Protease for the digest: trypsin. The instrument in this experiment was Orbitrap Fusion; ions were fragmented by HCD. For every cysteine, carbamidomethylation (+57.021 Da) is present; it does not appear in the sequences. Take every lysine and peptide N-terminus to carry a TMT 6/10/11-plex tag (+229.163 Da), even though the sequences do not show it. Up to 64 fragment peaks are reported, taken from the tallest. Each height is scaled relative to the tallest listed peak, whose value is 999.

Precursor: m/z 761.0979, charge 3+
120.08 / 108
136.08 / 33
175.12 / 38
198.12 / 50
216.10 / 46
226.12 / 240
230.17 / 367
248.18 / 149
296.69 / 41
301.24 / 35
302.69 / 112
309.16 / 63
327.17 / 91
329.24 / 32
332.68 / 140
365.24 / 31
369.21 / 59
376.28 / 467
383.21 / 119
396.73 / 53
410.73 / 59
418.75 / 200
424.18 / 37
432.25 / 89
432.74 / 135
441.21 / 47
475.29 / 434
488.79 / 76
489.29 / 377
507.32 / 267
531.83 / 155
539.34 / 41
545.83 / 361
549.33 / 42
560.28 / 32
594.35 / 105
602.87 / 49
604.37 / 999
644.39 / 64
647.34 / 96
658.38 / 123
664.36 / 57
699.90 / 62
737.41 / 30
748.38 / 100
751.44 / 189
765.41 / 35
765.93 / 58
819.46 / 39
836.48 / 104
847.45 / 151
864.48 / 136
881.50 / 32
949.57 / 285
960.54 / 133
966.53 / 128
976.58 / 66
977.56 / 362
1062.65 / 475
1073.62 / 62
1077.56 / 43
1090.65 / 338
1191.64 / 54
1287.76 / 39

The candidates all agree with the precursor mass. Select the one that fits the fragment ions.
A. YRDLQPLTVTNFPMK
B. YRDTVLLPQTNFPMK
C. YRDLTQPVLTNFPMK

YRDTVLLPQTNFPMK (B). Matched ions (b and y): 11 for A, 21 for B and 11 for C.

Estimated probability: 0.99
Interpreted peaks: [(376.28, "y1 +K"), (507.32, "y2 +M"), (604.37, "y3 +P"), (302.69, "y3++"), (751.44, "y4 +F"), (966.53, "y6 +TN"), (1191.64, "y8 +PQ"), (549.33, "b2 +YR"), (664.36, "b3 +D"), (332.68, "b3++"), (765.41, "b4 +T"), (383.21, "b4++"), (864.48, "b5 +V"), (432.74, "b5++"), (977.56, "b6 +L"), (489.29, "b6++"), (1090.65, "b7 +L"), (545.83, "b7++"), (594.35, "b8++ +P"), (658.38, "b9++ +Q"), (765.93, "b11++ +TN"), (1077.56, "y7-NH3"), (647.34, "b3-NH3"), (748.38, "b4-NH3"), (847.45, "b5-NH3"), (960.54, "b6-NH3"), (1073.62, "b7-NH3"), (699.90, "b10-H2O++"), (365.24, "a1"), (737.41, "a4"), (836.48, "a5"), (949.57, "a6"), (1062.65, "a7"), (198.12, "int(PQ-CO)"), (216.10, "int(TN)"), (226.12, "int(PQ)"), (309.16, "int(PQT-H2O)"), (327.17, "int(PQT)"), (441.21, "int(PQTN)"), (120.08, "immonium F"), (136.08, "immonium Y"), (230.17, "intact tag")]